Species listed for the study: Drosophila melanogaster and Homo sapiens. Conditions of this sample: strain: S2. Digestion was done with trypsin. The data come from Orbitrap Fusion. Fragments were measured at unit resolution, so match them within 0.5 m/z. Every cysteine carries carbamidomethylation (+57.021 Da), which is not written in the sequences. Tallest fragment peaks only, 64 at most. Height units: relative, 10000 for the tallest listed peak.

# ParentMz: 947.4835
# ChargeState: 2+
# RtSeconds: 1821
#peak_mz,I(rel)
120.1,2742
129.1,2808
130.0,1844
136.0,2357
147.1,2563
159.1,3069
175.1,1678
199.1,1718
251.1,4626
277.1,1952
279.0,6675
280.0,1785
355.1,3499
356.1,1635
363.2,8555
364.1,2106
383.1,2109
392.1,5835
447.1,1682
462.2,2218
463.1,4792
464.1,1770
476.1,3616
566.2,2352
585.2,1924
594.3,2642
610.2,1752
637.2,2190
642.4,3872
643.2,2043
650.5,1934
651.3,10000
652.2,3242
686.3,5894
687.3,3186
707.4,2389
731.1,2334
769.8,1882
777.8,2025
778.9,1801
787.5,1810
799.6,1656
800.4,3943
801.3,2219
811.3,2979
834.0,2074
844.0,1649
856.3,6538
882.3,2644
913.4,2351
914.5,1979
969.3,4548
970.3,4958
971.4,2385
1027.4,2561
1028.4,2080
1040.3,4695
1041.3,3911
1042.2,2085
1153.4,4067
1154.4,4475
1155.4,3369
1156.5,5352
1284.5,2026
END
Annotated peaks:
mz,ion
147.1,y1 +K
363.2,y3 +SE
476.1,y4 +I
686.3,y6 +PI
800.4,y7 +N
913.4,y8 +I
1027.4,y9 +N
1284.5,y11 +EQ
279.0,b2 +DY
392.1,b3 +I
463.1,b4 +A
610.2,b5 +F
129.1,y1-18
251.1,a2
120.1,imm. F
136.0,imm. Y
464.1,b4 M+1
687.3,y6 M+1
801.3,y7 M+1
1028.4,y9 M+1
Match: DYIAFEQNINPIISEK [secure, 99%]
Modifications: none; Chemical formula: C86H132N20O28; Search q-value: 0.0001; From protein: Protein suppressor of forked (su(f), P25991)